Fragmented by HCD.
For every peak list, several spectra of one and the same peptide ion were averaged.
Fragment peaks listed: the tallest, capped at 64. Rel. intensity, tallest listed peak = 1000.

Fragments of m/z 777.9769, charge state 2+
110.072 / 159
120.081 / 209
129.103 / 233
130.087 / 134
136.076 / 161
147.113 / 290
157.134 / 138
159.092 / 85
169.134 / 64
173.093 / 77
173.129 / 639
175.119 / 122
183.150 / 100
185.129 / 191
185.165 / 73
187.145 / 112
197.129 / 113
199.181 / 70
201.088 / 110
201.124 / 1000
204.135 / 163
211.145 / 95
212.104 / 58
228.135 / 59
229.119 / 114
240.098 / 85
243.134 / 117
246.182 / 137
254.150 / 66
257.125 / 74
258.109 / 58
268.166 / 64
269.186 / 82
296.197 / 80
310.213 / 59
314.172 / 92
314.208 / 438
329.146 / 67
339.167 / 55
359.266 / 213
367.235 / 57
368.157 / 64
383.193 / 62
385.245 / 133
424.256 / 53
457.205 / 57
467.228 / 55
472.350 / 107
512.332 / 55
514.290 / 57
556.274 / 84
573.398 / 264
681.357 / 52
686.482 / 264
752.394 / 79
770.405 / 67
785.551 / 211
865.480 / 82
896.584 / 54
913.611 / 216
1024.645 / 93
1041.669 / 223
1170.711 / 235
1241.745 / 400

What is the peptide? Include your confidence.
SLIAEQQVITILVK
Certainty: confident

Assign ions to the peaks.
y1-18 = 129.103 | y1-17 = 130.087 | y1 = 147.113 | int IA-28 = 157.134 | int AE-28 = 173.093 | a2 = 173.129 | int IA = 185.129 | int AE = 201.088 | b2 = 201.124 | int QV = 228.135 | int EQ-18 = 240.098 | y2 = 246.182 | int QQ = 257.125 | int EQ = 258.109 | b3-18 = 296.197 | int IAE = 314.172 | b3 = 314.208 | int AEQ = 329.146 | y3 = 359.266 | b4-18 = 367.235 | b4 = 385.245 | int AEQQ = 457.205 | y4 = 472.350 | y9-18^2 = 512.332 | b5 = 514.290 | y5 = 573.398 | y6 = 686.482 | b7-18 = 752.394 | b7 = 770.405 | y7 = 785.551 | y8-17 = 896.584 | y8 = 913.611 | y9-17 = 1024.645 | y9 = 1041.669 | y10 = 1170.711 | y11 = 1241.745

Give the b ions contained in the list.
b2, b3, b4, b5 and b7.